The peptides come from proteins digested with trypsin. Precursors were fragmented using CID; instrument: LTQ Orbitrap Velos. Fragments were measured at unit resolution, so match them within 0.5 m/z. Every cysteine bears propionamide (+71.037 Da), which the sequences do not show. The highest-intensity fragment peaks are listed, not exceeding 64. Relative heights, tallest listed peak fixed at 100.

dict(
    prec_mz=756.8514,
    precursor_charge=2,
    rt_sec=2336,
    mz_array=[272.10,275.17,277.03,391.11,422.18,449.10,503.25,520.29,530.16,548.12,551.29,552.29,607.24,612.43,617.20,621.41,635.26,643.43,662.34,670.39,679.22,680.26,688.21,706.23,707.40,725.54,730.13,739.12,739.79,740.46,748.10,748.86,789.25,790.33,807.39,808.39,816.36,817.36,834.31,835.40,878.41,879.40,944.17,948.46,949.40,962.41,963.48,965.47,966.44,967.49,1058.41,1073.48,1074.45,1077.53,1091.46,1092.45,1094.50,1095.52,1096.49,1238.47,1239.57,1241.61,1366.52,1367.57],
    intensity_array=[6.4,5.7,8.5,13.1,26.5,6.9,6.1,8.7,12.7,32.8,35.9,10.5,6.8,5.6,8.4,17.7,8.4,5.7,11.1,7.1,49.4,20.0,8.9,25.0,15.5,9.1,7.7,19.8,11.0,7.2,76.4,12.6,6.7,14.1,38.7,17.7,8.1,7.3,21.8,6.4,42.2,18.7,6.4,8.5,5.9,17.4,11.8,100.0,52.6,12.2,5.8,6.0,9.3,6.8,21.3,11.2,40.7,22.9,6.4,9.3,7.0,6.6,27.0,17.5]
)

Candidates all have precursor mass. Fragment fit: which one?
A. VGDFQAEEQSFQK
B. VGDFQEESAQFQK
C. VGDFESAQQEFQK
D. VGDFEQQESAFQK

C
Matched b and y fragment ions: 13 for A, 14 for B, 20 for C and 13 for D.

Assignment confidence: 0.99
Annotation: 275.17 = y_2 | 422.18 = y_3 | 551.29 = y_4 | 679.22 = y_5 | 807.39 = y_6 | 878.41 = y_7 | 965.47 = y_8 | 1094.50 = y_9 | 1241.61 = y_10 | 621.41 = y_10++ | 272.10 = b_3 | 548.12 = b_5 | 635.26 = b_6 | 706.23 = b_7 | 834.31 = b_8 | 962.41 = b_9 | 1091.46 = b_10 | 1238.47 = b_11 | 1366.52 = b_12 | 662.34 = y_5-NH3 | 789.25 = y_6-H2O | 790.33 = y_6-NH3 | 948.46 = y_8-NH3 | 1077.53 = y_9-NH3 | 612.43 = y_10-H2O++ | 530.16 = b_5-H2O | 617.20 = b_6-H2O | 688.21 = b_7-H2O | 816.36 = b_8-H2O | 1073.48 = b_10-H2O | 1074.45 = b_10-NH3 | 391.11 = a_4 | 520.29 = a_5 | 607.24 = a_6 | 748.10 = p-H2O++ | 552.29 = y_4 iso1 | 680.26 = y_5 iso1 | 808.39 = y_6 iso1 | 835.40 = b_8 iso1 | 879.40 = y_7 iso1 | 949.40 = y_8-NH3 iso1 | 963.48 = b_9 iso1 | 966.44 = y_8 iso1 | 1092.45 = b_10 iso1 | 1095.52 = y_9 iso1 | 1239.57 = b_11 iso1 | 1367.57 = b_12 iso1